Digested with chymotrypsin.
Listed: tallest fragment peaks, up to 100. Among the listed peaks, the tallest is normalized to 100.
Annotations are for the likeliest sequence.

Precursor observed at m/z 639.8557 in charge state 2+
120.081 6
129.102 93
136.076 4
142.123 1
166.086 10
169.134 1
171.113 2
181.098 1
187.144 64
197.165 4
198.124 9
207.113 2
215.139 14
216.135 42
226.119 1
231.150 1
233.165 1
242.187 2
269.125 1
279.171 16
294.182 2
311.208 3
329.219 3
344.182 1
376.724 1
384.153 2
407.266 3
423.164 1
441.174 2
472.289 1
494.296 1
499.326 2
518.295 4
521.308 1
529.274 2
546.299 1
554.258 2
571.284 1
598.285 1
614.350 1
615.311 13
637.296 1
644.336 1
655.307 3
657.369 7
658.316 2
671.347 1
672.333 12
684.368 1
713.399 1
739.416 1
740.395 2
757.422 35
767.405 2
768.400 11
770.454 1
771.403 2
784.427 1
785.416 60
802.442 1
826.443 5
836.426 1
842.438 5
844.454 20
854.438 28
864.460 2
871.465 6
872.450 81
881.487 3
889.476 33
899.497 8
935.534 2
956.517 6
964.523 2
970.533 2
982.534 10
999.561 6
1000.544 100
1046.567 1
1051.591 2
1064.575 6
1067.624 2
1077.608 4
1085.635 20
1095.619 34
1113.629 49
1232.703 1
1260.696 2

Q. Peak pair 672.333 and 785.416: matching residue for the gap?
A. With a residue mass of 113.084, leucine or isoleucine (L/I) matches the gap of 113.083.

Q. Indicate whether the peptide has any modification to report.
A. No, none to report.

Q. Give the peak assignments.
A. imm(F) = 120.081, y1 = 166.086, GL internal = 171.113, a2 = 187.144, SK-H2O internal = 198.124, b2 = 215.139, SK internal = 216.135, KI internal = 242.187, y2 = 279.171, LSK-H2O internal = 311.208, LSK internal = 329.219, b3 = 344.182, y3 = 407.266, y4 = 494.296, b5-NH3 = 598.285, b5 = 615.311, a6 = 644.336, b6-NH3 = 655.307, b6 = 672.333, a7 = 757.422, b7-H2O = 767.405, b7 = 785.416, a8 = 844.454, b8-H2O = 854.438, b8 = 872.450, y8 = 935.534, b9-H2O = 982.534, b9 = 1000.544, y9-H2O = 1046.567, y9 = 1064.575, a10 = 1085.635, b10-H2O = 1095.619, b10 = 1113.629

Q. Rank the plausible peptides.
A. TIERDGLSKIF
ID confidence: almost certain
Other possibilities: none in contention

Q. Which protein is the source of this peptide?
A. Probable aconitate hydratase, mitochondrial (aco-2, P34455), residues 423 to 433.